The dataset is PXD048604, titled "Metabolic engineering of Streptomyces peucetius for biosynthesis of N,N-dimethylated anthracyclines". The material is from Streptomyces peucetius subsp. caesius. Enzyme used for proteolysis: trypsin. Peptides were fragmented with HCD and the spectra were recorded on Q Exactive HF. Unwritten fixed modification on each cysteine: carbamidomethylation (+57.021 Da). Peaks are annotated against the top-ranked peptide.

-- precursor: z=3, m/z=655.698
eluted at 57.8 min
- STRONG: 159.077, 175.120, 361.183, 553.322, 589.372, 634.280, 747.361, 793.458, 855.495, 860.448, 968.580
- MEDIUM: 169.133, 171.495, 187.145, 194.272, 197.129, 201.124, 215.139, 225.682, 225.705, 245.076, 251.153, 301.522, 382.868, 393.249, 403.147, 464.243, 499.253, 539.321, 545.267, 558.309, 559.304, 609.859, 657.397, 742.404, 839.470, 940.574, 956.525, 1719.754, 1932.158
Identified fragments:
| m/z | ion |
|---|---|
| 175.12 | y1 |
| 361.18 | y3 |
| 634.28 | y6 |
| 747.36 | y7 |
| 860.45 | y8 |
| 499.25 | y9(2+) |
| 215.14 | b2 |
| 742.40 | b6 |
| 855.50 | b7 |
| 968.58 | b8 |
| 553.32 | b9(2+) |
| 609.86 | b10(2+) |
| 197.13 | b2-18 |
| 657.40 | b11-18(2+) |
| 187.15 | a2 |
| 251.15 | internal LH |
Proposed peptide: TLLREELLHLIGTDADR - 0.99
Elemental formula: C85H145N25O28; Monoisotopic mass: 1964.0691 Da; Measured neutral mass: 1964.072 Da; Residues whose order the peaks leave open: T1-L2, L3-E6, G12-D14, A15-D16
Looks chimeric with: SAEDIGFPVFVK (2+, m/z 654.85): b2 159.08, y3 393.25, b4 403.15, y5 589.37, y7 793.46